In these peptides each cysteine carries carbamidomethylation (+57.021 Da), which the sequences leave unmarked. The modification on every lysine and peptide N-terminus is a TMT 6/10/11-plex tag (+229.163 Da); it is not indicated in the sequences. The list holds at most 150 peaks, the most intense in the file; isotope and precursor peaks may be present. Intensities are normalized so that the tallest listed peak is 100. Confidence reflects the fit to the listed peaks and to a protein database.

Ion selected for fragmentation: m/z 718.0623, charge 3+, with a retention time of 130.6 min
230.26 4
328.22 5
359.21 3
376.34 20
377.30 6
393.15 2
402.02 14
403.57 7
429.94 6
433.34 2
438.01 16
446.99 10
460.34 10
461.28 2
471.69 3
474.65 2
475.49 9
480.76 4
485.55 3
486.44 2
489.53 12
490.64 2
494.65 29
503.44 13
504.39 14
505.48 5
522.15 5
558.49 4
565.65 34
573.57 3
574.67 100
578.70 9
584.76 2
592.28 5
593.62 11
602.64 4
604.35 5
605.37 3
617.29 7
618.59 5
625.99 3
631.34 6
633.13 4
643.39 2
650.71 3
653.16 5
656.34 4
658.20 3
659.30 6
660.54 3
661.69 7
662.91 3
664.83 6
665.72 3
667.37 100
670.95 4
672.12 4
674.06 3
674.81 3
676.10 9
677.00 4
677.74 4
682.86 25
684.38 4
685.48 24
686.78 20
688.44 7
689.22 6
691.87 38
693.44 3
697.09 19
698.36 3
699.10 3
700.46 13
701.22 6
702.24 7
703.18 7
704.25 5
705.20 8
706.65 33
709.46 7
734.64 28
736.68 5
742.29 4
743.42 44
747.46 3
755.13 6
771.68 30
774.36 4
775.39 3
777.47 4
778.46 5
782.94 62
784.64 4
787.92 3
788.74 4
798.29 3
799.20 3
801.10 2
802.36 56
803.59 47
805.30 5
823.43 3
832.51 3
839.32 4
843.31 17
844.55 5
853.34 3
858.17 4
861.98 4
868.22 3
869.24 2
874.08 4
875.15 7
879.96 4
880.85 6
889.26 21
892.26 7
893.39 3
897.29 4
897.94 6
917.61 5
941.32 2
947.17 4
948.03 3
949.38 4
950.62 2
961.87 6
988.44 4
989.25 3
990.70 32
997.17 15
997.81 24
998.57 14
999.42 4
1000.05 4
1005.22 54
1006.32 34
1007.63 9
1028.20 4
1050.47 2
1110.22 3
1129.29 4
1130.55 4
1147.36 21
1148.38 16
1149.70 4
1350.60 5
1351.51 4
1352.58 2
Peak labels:
* 376.34 = y1
* 377.30 = y1 isotope
* 475.49 = y6 2+
* 503.44 = b7 2+
* 574.67 = y8 2+
* 604.35 = y3
* 676.10 = b10 2+
* 705.20 = y4
* 802.36 = y5
* 805.30 = b5
* 892.26 = b6
* 893.39 = b6 isotope
* 949.38 = y6
* 1005.22 = b7
* 1006.32 = b7 isotope
* 1050.47 = y7
* 1147.36 = y8
* 1148.38 = y8 isotope
* 1350.60 = b10
* 1351.51 = b10 isotope
Likeliest peptide: QSM[Oxidation]VNSLPTFPTDIK
Probability correct: 0.99
Alternative assignments: none
Formula: C90[13C]8H160N20[15N]2O29S; Theoretical neutral mass: 2151.1651 Da; Intensity explained: 24%; Bond coverage: 9 of 14; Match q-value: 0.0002; Protein match: CREB-binding protein (CREBBP, Q92793); Residues: 301-315; Species: Homo sapiens; Precursor neutral mass: 2151.165 Da

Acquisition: In terms of species, the sample is from Homo sapiens. Conditions of this sample: run type: fraction series; material: hiPSC-derived pancreatic endocrine cells and adult pancreatic islets (mixed in TMT pool); extract: basic pH reversed-phase peptide fraction. The enzyme used for digestion was trypsin. Which instrument and fragmentation? Orbitrap Fusion and CID. The fragment scans are low resolution (about ±0.5 m/z).